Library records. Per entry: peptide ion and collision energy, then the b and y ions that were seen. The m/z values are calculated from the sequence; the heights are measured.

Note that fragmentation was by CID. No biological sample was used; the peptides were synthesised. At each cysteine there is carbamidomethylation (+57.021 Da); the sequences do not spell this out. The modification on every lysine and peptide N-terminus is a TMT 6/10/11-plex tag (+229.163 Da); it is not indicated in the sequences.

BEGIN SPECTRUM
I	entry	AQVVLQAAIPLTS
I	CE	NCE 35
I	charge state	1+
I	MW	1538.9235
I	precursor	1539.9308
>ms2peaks
528.334 : 4 b3
627.403 : 10 b4
740.487 : 13 b5
868.545 : 20 b6
939.582 : 29 b7
1010.620 : 72 b8
1123.704 : 100 b9
1333.840 : 3 b11
1434.888 : 6 b12
END SPECTRUM

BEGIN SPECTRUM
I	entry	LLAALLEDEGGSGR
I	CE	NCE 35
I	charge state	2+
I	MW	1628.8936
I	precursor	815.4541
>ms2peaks
343.254 : 36 b1
376.194 : 11 y4
433.215 : 33 y5
456.338 : 39 b2
516.751 : 1 y10(2+)
527.375 : 43 b3
562.258 : 100 y6
587.789 : 2 y12(2+)
598.413 : 53 b4
644.331 : 2 y13(2+)
677.285 : 27 y7
711.497 : 57 b5
806.328 : 36 y8
824.581 : 22 b6
END SPECTRUM

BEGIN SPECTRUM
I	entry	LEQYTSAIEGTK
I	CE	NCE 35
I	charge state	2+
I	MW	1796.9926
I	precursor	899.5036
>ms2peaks
343.254 : 24 b1
376.276 : 31 y1
472.297 : 58 b2
477.323 : 13 y2
534.345 : 100 y3
599.829 : 3 y9(2+)
600.355 : 58 b3
663.387 : 67 y4
728.380 : 2 y11(2+)
763.419 : 50 b4
776.472 : 48 y5
847.509 : 37 y6
864.466 : 36 b5
934.541 : 55 y7
951.498 : 28 b6
1022.536 : 50 b7
1035.588 : 64 y8
1135.620 : 55 b8
1198.652 : 45 y9
1264.662 : 75 b9
1321.684 : 9 b10
1326.710 : 42 y10
1422.731 : 17 b11
1455.753 : 36 y11
END SPECTRUM